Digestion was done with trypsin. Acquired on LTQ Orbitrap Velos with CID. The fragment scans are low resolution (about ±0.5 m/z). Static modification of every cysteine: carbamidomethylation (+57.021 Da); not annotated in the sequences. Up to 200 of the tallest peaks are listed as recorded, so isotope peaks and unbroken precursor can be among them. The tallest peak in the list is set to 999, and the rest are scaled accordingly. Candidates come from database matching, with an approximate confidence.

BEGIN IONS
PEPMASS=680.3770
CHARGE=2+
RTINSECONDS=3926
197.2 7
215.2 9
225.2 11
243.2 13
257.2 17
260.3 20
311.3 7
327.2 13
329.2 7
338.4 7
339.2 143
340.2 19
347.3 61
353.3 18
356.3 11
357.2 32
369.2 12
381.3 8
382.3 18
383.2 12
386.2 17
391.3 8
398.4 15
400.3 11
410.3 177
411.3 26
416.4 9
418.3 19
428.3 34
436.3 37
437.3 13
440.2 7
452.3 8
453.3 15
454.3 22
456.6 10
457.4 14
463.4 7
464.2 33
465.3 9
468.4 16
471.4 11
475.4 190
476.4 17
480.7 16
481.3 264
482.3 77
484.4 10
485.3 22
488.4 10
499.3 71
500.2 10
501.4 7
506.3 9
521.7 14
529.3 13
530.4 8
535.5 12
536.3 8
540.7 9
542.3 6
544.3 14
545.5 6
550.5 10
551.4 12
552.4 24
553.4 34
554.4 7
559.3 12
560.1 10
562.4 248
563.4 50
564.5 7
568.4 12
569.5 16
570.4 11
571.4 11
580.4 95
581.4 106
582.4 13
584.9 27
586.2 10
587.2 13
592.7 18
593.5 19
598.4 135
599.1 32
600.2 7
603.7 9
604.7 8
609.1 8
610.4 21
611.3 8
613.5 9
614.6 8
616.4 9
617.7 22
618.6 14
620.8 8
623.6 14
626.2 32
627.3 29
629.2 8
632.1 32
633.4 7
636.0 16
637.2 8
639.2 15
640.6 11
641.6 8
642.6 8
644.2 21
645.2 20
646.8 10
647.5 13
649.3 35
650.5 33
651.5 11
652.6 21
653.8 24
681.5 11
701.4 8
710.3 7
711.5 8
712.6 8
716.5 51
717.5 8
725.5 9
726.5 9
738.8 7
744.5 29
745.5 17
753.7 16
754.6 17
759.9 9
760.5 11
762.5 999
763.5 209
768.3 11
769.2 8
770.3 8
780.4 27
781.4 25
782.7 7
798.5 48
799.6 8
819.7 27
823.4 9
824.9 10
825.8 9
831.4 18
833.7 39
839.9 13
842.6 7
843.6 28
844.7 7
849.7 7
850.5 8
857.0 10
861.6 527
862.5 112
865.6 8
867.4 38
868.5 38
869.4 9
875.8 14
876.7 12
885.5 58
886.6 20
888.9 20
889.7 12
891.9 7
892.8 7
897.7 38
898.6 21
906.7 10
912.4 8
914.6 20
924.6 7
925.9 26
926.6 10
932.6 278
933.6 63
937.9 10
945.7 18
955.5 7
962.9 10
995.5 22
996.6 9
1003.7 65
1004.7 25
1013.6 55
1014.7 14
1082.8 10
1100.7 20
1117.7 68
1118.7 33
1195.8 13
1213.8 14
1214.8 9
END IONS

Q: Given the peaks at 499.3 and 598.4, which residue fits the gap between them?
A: The two peaks differ by 99.1; this matches valine (V), residue mass 99.1.

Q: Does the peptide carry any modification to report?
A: Negative.

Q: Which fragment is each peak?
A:
- 347.3: y(3) +SLK
- 475.4: y(5) +GA
- 562.4: y(6) +S
- 762.5: y(8) +SL
- 861.6: y(9) +V
- 932.6: y(10) +A
- 1003.7: y(11) +A
- 1117.7: y(12) +N
- 357.2: b(3) +ELN
- 428.3: b(4) +A
- 499.3: b(5) +A
- 598.4: b(6) +V
- 798.5: b(8) +SL
- 885.5: b(9) +S
- 1013.6: b(11) +GA
- 744.5: y(8)-H2O
- 843.6: y(9)-H2O
- 339.2: b(3)-H2O
- 410.3: b(4)-H2O
- 481.3: b(5)-H2O
- 580.4: b(6)-H2O
- 581.4: b(6)-NH3
- 780.4: b(8)-H2O
- 867.4: b(9)-H2O
- 868.5: b(9)-NH3
- 995.5: b(11)-H2O
- 476.4: y(5) M+1
- 500.2: b(5) M+1
- 563.4: y(6) M+1
- 582.4: b(6)-NH3 M+1
- 745.5: y(8)-H2O M+1
- 763.5: y(8) M+1
- 799.6: b(8) M+1
- 844.7: y(9)-H2O M+1
- 862.5: y(9) M+1
- 869.4: b(9)-NH3 M+1
- 886.6: b(9) M+1
- 933.6: y(10) M+1
- 1004.7: y(11) M+1
- 1014.7: b(11) M+1
- 1118.7: y(12) M+1

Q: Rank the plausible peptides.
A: ELNAAVSLSGASLK
Match confidence: very high
Other contenders: nothing close

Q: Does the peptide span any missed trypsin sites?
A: No.

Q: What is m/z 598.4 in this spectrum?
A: m/z 598.4 is assigned as b(6), that is, the first 6 residues (ELNAAV), charge 1+.

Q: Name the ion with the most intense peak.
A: You are looking at y(8) at m/z 762.5, which corresponds to the last 8 residues (SLSGASLK), charge 1+.